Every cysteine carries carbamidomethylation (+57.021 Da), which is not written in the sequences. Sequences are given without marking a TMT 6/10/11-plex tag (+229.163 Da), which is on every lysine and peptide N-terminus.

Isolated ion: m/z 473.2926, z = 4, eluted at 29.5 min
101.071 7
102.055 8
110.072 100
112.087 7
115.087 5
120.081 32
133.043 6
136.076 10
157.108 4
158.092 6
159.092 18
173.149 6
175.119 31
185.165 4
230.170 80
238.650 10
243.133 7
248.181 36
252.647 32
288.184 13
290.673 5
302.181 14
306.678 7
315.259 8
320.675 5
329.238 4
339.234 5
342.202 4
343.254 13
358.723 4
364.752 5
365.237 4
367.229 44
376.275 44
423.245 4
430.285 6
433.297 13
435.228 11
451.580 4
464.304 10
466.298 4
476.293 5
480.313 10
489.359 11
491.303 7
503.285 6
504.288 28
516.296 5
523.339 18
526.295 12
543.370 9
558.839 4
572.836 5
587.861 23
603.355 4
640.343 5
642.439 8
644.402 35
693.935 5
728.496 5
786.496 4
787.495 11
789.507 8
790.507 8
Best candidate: HHVLEVAFPVKR
Match confidence: almost certain
Chemical formula: C83[13C]8H146N22[15N]2O19
Calculated monoisotopic mass: 1889.1405 Da
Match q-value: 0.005
Precursor neutral mass: 1889.141 Da
Assigned peaks: imm H 110.07, cleaved tag 230.17, b1 367.23, y9++ 644.40, b2++ 252.65, imm F 120.08, y1 175.12, b2 504.29, y8++ 587.86, y7++ 523.34, b3++ 302.18, imm E 102.06, internal LE 243.13, imm R-NH3 112.09, y1-NH3 158.09, y4 728.50, y4++ 364.75, y10++ 693.94, a2 476.29, a1 339.23, b4++ 358.72, internal VLE 342.20, y1-H2O 157.11, b3 603.36, b5++ 423.25

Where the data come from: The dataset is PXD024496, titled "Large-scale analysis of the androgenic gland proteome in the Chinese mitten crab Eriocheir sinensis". Origin (species): Eriocheir sinensis. Androgenic glands ground in liquid nitrogen, sonicated in lysis buffer, proteins digested; peptides likely fractionated and analysed by LC-MS/MS on a Q Exactive HF. Proteins were proteolysed with trypsin. Mass spectrometer: Q Exactive HF. Fragmentation method: HCD.